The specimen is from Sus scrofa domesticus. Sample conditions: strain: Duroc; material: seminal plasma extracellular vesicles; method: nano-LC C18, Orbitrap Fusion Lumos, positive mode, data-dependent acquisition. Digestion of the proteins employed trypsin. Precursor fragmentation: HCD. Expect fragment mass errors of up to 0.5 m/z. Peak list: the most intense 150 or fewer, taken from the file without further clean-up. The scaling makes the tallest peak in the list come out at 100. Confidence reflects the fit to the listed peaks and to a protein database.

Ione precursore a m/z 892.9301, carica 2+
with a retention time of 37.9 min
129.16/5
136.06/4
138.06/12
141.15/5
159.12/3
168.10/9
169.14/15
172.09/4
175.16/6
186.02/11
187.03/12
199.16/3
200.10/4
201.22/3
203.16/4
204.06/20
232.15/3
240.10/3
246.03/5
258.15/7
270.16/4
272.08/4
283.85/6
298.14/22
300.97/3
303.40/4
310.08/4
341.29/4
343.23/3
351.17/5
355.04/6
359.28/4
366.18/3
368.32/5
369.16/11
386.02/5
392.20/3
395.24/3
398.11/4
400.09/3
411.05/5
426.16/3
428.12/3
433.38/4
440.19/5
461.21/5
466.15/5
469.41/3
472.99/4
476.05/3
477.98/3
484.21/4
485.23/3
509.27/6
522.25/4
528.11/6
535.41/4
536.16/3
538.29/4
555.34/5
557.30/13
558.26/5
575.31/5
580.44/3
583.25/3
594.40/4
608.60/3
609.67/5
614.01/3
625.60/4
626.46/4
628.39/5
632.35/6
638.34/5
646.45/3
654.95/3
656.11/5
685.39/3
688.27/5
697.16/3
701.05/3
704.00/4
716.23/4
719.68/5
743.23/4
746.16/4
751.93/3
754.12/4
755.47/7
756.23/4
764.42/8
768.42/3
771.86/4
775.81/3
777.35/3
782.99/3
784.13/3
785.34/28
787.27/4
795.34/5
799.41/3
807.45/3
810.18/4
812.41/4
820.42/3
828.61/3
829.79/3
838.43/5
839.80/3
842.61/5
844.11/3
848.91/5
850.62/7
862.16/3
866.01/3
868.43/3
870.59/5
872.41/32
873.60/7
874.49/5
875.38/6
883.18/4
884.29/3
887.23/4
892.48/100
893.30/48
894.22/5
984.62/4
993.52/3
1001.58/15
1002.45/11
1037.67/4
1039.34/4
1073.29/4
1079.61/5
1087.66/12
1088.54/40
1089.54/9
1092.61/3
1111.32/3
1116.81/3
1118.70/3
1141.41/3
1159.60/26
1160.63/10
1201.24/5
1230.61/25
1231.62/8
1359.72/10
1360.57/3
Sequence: GEAPAEAASESPMPTLAR (confidence 0.99)
Molecular formula: C74H121N21O28S; Monoisotopic mass: 1783.8411 Da; Precursor error: +2.6 ppm; Explained intensity: 32%
Peaks accounted for: a2 159.12 | b2-H2O 169.14 | y1 175.16 | b2 187.03 | b3-H2O 240.10 | y2 246.03 | b3 258.15 | y3 359.28 | b5 426.16 | b6 555.34 | y5 557.30 | y5 13C 558.26 | y11(2+) 580.44 | y6 688.27 | y15(2+) 764.42 | y7-NH3 768.42 | y7 785.34 | y8 872.41 | y8 13C 873.60 | y9 1001.58 | y9 13C 1002.45 | y10 1088.54 | y10 13C 1089.54 | y11 1159.60 | y11 13C 1160.63 | y12 1230.61 | y12 13C 1231.62 | y13 1359.72 | y13 13C 1360.57